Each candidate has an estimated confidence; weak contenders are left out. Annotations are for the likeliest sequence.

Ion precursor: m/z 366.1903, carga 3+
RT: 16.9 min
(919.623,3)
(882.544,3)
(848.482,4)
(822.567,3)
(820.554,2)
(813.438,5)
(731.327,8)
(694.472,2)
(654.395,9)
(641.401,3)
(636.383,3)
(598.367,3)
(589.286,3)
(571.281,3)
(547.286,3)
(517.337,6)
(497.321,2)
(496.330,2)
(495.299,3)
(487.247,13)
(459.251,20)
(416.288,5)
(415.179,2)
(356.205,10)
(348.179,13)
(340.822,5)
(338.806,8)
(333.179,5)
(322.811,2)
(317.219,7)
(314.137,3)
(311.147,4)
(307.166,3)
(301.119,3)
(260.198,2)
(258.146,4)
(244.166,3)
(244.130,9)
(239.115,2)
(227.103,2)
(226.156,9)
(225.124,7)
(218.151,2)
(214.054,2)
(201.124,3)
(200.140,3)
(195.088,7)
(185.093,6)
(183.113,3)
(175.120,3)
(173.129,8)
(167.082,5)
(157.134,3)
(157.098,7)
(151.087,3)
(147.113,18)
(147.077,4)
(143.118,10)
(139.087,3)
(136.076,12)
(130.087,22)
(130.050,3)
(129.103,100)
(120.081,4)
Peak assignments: 147.113 = y(1), 260.198 = y(2), 317.219 = y(3), 416.288 = y(4), 517.337 = y(5), 654.395 = y(6), 848.482 = y(8), 129.103 = y(1)-H2O, 130.087 = y(1)-NH3, 636.383 = y(6)-H2O, 185.093 = b(2)-CH4SO
Sequence: TM(ox)GHHTVGLK, 0.99
Mass error: -0.4 ppm | Backbone bonds with an ion: 7 of 9 | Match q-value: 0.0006 | Protein match: Neuroblast differentiation-associated protein AHNAK (AHNAK, Q09666) | Position in protein: 76-85 | Species: Homo sapiens

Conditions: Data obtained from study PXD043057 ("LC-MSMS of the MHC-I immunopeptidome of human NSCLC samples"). Taxon: Homo sapiens. Experimental condition: material: lung tumor tissue; clinical group: non-small cell lung carcinoma; extract: MHC class I immunoprecipitation (W6/32), eluted peptides. There was no protease digestion in this experiment. Spectra were acquired on orbitrap.